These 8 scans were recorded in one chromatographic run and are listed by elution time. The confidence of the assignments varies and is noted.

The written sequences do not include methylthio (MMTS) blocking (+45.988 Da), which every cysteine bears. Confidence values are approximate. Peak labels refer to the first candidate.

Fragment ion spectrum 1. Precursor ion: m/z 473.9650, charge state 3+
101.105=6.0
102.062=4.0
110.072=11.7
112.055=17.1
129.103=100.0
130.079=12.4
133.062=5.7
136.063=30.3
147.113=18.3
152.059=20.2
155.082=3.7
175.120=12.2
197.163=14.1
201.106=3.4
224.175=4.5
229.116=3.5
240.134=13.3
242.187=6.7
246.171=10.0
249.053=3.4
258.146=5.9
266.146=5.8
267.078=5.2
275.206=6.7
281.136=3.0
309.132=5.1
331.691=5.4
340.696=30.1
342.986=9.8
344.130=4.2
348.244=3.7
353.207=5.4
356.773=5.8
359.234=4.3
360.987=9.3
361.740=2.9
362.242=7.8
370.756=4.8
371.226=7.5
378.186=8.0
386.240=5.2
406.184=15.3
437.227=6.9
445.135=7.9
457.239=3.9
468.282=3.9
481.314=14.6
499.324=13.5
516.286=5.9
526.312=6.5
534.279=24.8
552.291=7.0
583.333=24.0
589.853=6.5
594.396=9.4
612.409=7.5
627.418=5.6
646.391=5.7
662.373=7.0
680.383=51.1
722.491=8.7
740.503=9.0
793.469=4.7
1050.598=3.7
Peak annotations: y1 +R at 175.120, y3 +AI at 359.234, y10 2+ at 589.853, y11 2+ +I at 646.391, b2 +KI at 242.187, b2-H2O at 224.175, parent-NH3 3+ at 468.282, immonium H at 110.072
Candidate: KINKVIHEVAIR - low

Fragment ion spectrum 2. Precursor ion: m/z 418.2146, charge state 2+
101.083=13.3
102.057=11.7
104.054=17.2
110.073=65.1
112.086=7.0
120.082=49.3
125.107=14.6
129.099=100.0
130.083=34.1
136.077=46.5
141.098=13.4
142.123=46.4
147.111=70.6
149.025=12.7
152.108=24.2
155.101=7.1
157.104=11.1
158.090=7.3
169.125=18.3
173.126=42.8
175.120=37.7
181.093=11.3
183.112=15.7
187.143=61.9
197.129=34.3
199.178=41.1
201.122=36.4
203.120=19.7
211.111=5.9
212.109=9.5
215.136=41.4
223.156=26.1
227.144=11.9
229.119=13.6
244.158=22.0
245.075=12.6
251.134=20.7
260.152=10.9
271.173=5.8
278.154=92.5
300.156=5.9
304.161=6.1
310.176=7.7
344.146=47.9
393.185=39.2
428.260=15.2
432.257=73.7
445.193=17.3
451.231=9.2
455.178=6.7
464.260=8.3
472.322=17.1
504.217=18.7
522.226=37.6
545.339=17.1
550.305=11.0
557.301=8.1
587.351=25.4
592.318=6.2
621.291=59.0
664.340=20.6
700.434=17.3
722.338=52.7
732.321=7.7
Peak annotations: y1 +K at 147.111, y2 +M at 278.154, y3 +D at 393.185, y4 +E at 522.226, y5 +V at 621.291, y6 +T at 722.338, b2 +LT at 215.136, y4-H2O at 504.217, b2-H2O at 197.129, a2 at 187.143, internal VED at 344.146, internal TVED at 445.193, immonium M at 104.054
Candidate: LTVEDMK - fairly high
Molecular formula: C35H62N8O13S
Theoretical neutral mass: 834.4157 Da
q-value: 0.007
Protein's organism: Solanum tuberosum

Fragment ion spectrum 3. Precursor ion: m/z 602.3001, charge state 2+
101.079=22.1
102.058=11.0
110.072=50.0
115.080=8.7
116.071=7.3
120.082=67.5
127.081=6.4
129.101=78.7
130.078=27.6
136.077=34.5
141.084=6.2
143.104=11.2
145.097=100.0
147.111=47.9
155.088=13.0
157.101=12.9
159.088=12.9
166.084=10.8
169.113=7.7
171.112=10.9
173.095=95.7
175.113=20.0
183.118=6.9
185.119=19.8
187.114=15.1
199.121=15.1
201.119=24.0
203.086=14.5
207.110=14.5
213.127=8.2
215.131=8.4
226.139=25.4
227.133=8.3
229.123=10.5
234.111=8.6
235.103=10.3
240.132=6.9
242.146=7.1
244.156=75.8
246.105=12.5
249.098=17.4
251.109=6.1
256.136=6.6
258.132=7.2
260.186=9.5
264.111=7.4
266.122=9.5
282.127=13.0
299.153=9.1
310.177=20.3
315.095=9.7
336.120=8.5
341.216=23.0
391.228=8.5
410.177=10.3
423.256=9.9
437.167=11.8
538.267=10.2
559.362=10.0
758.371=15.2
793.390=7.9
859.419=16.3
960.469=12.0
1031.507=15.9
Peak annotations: y1 +K at 147.111, y2 +Y at 310.177, y3 +I at 423.256, y6 +GYD at 758.371, y7 +T at 859.419, y8 +T at 960.469, y9 +A at 1031.507, b2 +TA at 173.095, y1-H2O at 129.101, a2 at 145.097, internal GYD at 336.120, internal TGYD at 437.167, immonium Y at 136.077
Candidate: TAATTGYDIYK - fairly high
Molecular formula: C54H82N12O19
Theoretical neutral mass: 1202.5819 Da
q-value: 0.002
Protein's organism: Solanum tuberosum

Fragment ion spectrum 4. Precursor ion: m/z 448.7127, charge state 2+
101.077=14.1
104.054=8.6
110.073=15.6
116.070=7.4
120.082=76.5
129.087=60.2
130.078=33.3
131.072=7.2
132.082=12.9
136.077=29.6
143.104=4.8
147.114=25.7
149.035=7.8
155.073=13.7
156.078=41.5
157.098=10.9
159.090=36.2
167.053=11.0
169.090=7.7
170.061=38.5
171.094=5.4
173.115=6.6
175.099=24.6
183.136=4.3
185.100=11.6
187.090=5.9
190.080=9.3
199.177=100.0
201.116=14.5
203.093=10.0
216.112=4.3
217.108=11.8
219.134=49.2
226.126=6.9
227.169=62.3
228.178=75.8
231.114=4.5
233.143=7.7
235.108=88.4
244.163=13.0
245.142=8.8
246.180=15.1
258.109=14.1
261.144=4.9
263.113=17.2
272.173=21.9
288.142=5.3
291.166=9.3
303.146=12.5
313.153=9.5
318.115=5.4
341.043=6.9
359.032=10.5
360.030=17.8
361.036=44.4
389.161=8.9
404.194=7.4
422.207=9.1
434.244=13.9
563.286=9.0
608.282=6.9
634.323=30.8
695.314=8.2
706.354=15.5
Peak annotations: y1 +K at 147.114, y2 +V at 246.180, y4 +GM at 434.244, y5 +E at 563.286, y6 +A at 634.323, a2 at 235.108, internal AEG at 258.109, immonium M at 104.054, immonium F at 120.082
Candidate: DFAEGMVK - medium

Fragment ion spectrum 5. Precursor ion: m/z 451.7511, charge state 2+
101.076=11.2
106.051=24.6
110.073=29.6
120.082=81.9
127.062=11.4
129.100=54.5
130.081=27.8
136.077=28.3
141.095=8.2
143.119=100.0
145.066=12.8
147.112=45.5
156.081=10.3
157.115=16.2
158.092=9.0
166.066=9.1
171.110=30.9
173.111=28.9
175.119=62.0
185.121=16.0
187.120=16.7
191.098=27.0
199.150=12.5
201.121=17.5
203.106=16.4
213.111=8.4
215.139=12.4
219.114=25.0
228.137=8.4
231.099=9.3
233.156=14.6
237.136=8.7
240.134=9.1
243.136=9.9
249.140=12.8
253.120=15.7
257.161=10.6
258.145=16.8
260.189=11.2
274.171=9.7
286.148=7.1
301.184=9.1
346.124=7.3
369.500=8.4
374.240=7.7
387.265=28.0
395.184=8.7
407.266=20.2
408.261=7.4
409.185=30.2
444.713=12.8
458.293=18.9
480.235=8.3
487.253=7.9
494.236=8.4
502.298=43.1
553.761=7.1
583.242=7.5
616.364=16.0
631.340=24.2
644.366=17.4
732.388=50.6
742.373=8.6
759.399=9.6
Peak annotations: y1 +R at 175.119, y4 +DLV at 502.298, y5 +E at 631.340, y6 +T at 732.388, b2 +GL at 171.110, y1-NH3 at 158.092, y2-NH3 at 257.161, y4-NH3 2+ at 243.136, a2 at 143.119, internal TED at 346.124
Candidate: GLTEDLVR - fairly high
Molecular formula: C38H67N11O14
Theoretical neutral mass: 901.4869 Da
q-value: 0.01

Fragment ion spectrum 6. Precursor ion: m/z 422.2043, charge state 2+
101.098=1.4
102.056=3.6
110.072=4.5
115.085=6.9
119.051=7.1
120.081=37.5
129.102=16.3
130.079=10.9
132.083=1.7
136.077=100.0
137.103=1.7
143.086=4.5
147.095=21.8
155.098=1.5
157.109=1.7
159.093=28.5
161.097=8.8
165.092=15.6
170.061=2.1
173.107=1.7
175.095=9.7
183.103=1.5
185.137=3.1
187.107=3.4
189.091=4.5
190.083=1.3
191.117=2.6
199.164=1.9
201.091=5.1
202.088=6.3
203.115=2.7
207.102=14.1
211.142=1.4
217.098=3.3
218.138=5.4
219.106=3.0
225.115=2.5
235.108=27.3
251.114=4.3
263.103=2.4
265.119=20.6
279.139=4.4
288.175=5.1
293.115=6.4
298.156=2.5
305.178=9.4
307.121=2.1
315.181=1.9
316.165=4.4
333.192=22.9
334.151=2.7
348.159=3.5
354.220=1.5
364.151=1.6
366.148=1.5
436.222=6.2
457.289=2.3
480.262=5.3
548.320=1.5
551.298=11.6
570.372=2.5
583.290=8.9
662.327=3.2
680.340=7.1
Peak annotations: no ion series assigned
Candidate: unassigned

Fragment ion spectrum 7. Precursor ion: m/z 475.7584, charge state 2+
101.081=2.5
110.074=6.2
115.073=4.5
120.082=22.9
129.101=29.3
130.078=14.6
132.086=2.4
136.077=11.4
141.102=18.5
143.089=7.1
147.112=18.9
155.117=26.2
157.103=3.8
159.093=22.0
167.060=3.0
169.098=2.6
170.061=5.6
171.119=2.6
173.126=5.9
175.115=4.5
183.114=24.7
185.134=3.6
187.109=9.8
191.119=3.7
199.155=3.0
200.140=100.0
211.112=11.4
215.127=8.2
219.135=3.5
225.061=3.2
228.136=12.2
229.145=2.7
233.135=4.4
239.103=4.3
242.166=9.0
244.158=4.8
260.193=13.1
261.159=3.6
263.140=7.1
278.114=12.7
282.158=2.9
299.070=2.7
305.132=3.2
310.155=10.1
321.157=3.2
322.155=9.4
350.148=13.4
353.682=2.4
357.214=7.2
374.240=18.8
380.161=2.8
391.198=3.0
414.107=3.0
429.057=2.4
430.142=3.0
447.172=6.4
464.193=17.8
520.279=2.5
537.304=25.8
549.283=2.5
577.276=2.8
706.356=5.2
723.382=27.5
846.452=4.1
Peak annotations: y1 +K at 147.112, y2 +L at 260.193, y3 +N at 374.240, y4 +Y at 537.304, y5 +W at 723.382, b2 +NI at 228.136, b4 +WY at 577.276, y1-H2O at 129.101, y3-NH3 at 357.214, y4-NH3 at 520.279, y5-NH3 at 706.356, y5-NH3 2+ at 353.682, b2-NH3 at 211.112, a2 at 200.140, a4 at 549.283, internal YN at 278.114, internal WY-CO at 322.155, internal WY at 350.148, internal YNL at 391.198, internal WYN at 464.193, immonium Y at 136.077, immonium W at 159.093
Candidate: NIWYNLK - medium

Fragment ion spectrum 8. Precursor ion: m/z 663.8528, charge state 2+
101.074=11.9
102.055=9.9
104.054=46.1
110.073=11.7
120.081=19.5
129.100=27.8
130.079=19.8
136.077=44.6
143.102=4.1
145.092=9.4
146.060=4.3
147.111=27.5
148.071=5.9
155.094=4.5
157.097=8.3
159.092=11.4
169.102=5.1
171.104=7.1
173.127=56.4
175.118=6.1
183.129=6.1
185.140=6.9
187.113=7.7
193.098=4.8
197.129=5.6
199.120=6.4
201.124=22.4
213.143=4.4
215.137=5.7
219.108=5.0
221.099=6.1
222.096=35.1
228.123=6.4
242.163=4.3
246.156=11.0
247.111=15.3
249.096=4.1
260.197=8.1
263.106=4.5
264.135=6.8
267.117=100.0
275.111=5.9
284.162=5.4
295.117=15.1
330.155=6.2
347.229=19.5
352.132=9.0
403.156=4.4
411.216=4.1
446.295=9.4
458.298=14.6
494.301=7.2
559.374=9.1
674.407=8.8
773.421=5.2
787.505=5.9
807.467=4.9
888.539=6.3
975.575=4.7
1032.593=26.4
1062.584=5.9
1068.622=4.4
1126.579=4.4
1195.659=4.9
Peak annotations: y1 +K at 147.111, y3 +TV at 347.229, y4 +V at 446.295, y5 +L at 559.374, y6 +D at 674.407, y7 +L at 787.505, y8 +T at 888.539, y9 +S at 975.575, y10 +G at 1032.593, y11 +Y at 1195.659, b2 +MY at 295.117, b3 +G at 352.132, a2 at 267.117, internal VT-CO at 173.127, internal TL-H2O at 197.129, internal VT at 201.124, internal TL at 215.137, immonium M at 104.054, immonium Y at 136.077
Candidate: MYGSTLDLVTVK - high
Molecular formula: C59H99N13O19S
Theoretical neutral mass: 1325.6901 Da
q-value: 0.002

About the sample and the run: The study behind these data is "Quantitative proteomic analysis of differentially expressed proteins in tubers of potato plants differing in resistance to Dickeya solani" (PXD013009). The sample under study is from Solanum tuberosum. The sample: material: tuber tissue. Cleaved with trypsin. The peptides were measured on Q Exactive.